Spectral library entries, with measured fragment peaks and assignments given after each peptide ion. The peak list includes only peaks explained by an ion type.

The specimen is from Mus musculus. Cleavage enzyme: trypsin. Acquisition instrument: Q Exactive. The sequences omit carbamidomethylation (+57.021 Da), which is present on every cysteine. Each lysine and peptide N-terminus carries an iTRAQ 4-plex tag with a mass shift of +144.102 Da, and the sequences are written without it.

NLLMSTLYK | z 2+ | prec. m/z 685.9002
136.076 = 3943 (imm(Y))
145.108 = 6623 (intact tag)
259.152 = 7236 (b1)
291.215 = 9999 (y1)
344.241 = 2225 (a2)
372.236 = 7360 (b2)
454.278 = 9112 (y2)
457.326 = 2385 (a3)
485.320 = 5664 (b3)
567.362 = 3500 (y3)
616.359 = 2943 (b4)
668.410 = 2982 (y4)
755.442 = 4858 (y5)
886.482 = 4577 (y6)
999.566 = 2861 (y7)
Match probability: 0.99

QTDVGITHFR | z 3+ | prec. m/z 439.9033
110.071 = 3025 (imm(H))
120.081 = 1970 (imm(F))
145.108 = 3679 (intact tag)
158.092 = 2462 (y1-NH3)
175.119 = 9999 (y1)
230.127 = 1552 (y3²⁺)
239.114 = 1762 (internal TH)
273.167 = 2038 (b1)
305.160 = 932 (y2-NH3)
322.187 = 2532 (y2)
459.245 = 1918 (y3)
489.243 = 7104 (b3)
560.293 = 3485 (y4)
588.311 = 1067 (b4)
645.333 = 2671 (b5)
730.400 = 1094 (y6)
Match probability: 0.99